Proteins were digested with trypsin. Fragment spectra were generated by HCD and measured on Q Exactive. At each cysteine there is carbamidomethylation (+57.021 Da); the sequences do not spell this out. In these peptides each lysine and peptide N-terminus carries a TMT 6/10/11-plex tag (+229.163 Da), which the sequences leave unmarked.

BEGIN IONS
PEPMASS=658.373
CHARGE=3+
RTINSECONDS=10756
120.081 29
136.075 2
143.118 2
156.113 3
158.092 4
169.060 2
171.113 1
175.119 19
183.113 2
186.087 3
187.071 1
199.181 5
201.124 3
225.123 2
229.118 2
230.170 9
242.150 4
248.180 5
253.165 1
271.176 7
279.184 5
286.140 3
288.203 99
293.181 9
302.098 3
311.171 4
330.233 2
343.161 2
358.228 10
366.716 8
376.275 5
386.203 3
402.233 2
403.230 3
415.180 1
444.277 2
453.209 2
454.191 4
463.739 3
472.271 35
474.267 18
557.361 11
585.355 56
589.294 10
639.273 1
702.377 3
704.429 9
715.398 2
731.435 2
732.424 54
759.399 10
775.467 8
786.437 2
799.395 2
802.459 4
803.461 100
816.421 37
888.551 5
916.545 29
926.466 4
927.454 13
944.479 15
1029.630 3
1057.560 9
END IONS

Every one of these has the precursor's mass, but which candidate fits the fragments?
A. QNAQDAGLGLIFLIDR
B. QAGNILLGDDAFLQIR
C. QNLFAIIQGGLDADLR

Chosen: C (QNLFAIIQGGLDADLR). Matched b and y ion counts: 4 for A, 3 for B and 17 for C.

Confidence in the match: very high
Labelled peaks:
120.081  imm. F
143.118  internal-GL-CO
158.092  y1-NH3
171.113  internal-GL
175.119  y1
186.087  internal-QG
187.071  internal-DA
201.124  internal-LD-CO
229.118  internal-LD
230.170  whole tag
242.150  internal-IQ
271.176  y2-NH3
286.140  internal-GLD
288.203  y2
302.098  internal-DAD
330.233  a1
343.161  internal-GGLD
358.228  b1
386.203  y3-NH3
403.230  y3
415.180  internal-LDAD
444.277  a2
463.739  y9-H2O^2+
472.271  b2
474.267  y4
557.361  a3
585.355  b3
589.294  y5
702.377  y6
704.429  a4
715.398  b4-NH3
732.424  b4
759.399  y7
775.467  a5
786.437  b5-NH3
799.395  y8-NH3
803.461  b5
816.421  y8
888.551  a6
916.545  b6
926.466  y9-H2O
927.454  y9-NH3
944.479  y9
1029.630  b7
1057.560  y10